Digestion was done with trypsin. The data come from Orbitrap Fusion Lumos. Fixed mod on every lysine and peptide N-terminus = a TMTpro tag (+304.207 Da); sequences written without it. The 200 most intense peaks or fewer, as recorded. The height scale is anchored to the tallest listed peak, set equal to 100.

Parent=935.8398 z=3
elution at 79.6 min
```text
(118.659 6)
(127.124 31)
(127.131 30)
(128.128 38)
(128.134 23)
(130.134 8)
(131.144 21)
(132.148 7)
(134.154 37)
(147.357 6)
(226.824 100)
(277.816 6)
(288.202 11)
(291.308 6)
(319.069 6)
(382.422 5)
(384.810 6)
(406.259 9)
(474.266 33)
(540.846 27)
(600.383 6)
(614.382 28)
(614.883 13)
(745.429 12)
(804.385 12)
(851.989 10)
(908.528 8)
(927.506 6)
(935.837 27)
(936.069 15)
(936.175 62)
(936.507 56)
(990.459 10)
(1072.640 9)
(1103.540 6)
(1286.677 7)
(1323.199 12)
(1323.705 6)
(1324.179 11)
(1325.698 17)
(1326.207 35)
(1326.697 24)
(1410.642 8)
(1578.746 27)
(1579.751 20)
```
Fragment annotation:
288.202: y2 +IR
474.266: y4 +GE
804.385: y7 +SQD
990.459: y8 +W
1103.540: y9 +L
1410.642: y12 +GSY
1578.746: y14 +PA
406.259: b1 +T
540.846: b4++ +IKE
614.382: b5++ +F
851.989: b10++
908.528: b11++ +L
935.837: precursor+++
127.124: reporter
127.131: reporter
128.128: reporter
128.134: reporter
130.134: reporter
131.144: reporter
132.148: reporter
134.154: reporter
614.883: b5++ iso1
936.175: precursor+++ iso1
936.507: precursor+++ iso2
1579.751: y14 iso1
Ranked matches:
  TIKEFPAGSYLWSQDGEIR, 99%
PTMs: only the fixed ones; Molecular formula: C116[13C]14H199N27[15N]4O37; Theoretical neutral mass: 2804.4994 Da; Error: -0.7 ppm; Matched intensity: 65%; Bonds covered: 9 of 18; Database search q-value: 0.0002; Stretches of unproven order: I2-E4, P6-A7, G8-Y10, S13-D15, G16-E17, I18-R19